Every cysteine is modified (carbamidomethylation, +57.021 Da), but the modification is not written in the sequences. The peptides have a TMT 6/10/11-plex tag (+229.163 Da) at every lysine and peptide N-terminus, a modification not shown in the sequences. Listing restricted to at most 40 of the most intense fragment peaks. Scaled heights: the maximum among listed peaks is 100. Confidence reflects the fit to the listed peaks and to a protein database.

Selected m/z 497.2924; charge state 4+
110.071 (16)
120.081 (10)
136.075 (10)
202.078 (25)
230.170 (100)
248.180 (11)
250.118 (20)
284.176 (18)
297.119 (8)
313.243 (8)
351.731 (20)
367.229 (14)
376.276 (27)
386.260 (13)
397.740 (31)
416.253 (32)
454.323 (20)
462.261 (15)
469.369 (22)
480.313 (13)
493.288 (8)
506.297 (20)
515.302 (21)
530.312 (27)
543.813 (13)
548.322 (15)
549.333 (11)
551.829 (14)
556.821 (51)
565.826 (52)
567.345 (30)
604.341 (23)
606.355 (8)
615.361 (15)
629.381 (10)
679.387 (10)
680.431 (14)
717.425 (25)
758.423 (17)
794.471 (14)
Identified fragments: 376.28 y1 +K; 530.31 y3 +GD(-h2o); 629.38 y4 +V; 351.73 b2(2+) +KD; 416.25 b3(2+) +E; 515.30 b5(2+) +PT; 565.83 b6(2+) +T; 615.36 b7(2+) +V; 679.39 b8(2+) +Q; 506.30 b5-18(2+); 556.82 b6-18(2+); 606.36 b7-18(2+); 230.17 intact tag
Match: KDEPTTVQVGD(-h2o)K - toss-up, 55% or KDEPTT(-h2o)VQVGDK - long shot, 15% or KDEPT(-h2o)TVQVGDK - long shot, 15% or something unlisted - long shot, 15%
Positional isomers that this scan does not fully resolve.

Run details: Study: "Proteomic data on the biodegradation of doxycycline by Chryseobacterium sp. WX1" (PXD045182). The sample was sourced from Chryseobacterium sp. P567. Recorded for this sample: strain: WX1; material: cells; time: 24 h; medium: doxycycline degradation medium. The proteins had been digested by trypsin. Setup: Orbitrap Exploris 480, HCD.